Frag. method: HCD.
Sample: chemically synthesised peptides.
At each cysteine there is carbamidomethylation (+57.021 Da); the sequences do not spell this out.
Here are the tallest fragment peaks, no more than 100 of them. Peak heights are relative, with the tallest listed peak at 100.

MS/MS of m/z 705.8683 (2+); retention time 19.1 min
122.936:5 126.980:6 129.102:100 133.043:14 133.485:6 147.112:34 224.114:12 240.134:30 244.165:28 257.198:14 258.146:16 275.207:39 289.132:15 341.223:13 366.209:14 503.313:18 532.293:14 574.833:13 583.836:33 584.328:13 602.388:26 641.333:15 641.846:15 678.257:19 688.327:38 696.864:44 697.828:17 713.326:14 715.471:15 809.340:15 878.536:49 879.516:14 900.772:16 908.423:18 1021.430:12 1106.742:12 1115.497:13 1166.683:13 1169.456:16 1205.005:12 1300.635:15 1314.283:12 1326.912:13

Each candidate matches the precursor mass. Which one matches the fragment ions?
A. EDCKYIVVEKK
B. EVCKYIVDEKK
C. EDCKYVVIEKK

A. Tally of matched b and y ions: 9 for A, 2 for B and 6 for C.

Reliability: 99%
Peak assignments: {"129.10": "y1-H2O", "133.04": "immonium C(cam)", "147.11": "y1", "257.20": "y2-H2O", "275.21": "y2", "503.31": "y4", "574.83": "y9-H2O++", "583.84": "y9++", "602.39": "y5", "678.26": "b5-H2O", "696.86": "precursor-H2O++", "715.47": "y6", "809.34": "b6", "878.54": "y7", "908.42": "b7"}